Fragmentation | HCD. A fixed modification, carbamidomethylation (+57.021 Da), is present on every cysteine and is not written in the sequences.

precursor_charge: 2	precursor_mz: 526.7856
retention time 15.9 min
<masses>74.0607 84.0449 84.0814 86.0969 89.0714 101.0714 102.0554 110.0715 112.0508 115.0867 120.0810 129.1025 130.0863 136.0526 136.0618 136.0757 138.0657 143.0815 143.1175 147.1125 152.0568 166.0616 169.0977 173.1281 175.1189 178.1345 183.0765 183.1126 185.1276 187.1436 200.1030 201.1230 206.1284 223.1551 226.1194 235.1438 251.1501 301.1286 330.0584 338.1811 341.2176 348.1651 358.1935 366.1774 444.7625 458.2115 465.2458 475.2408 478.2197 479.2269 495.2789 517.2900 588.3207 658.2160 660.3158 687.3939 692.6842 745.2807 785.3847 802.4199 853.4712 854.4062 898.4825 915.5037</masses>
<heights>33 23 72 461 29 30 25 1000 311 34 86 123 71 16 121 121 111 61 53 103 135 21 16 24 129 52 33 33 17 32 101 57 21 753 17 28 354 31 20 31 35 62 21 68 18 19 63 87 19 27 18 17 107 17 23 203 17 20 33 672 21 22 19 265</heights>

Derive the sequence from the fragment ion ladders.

The precursor at m/z 526.7856 with charge 2+ has a neutral mass of 1051.557 Da.

y series, C-terminal residue first, counted from water plus a proton (19.018):
y1 175.1189: +156.1011 = R
y2 338.1811: +163.0622 = Y
y3 475.2408: +137.0597 = H
y4 588.3207: +113.0799 = L/I
y5 687.3939: +99.0732 = V
y6 802.4199: +115.0260 = D
y7 915.5037: +113.0838 = L/I
Step from the last y ion to MH+: 137.06 = H

We read the b series from the N-terminus, starting from a proton (1.007):
b2 251.1501: +250.1428 = a gap that may be H + L/I (this step gives no order)
b3 366.1774: +115.0273 = D
b4 465.2458: +99.0684 = V

The matched peptide reads HIDVIHYR and has a calculated mass of 1051.556 Da. Caveat: nothing in these steps tells L from I.

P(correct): 0.99
Fragment annotation: 110.0715: Imm-H | 223.1551: a2+ | 802.4199: y6+ | 86.0969: Imm-L/I | 251.1501: b2+ | 915.5037: y7+ | 687.3939: y5+ | 175.1189: y1+ | 136.0757: Imm-Y | 588.3207: y4+ | 475.2408: y3+ | 366.1774: b3+ | 465.2458: b4+ | 348.1651: b3-H2O+ | 338.1811: y2+ | 301.1286: internal HY | 358.1935: b6++ | 458.2115: y3-NH3+ | 898.4825: y7-NH3+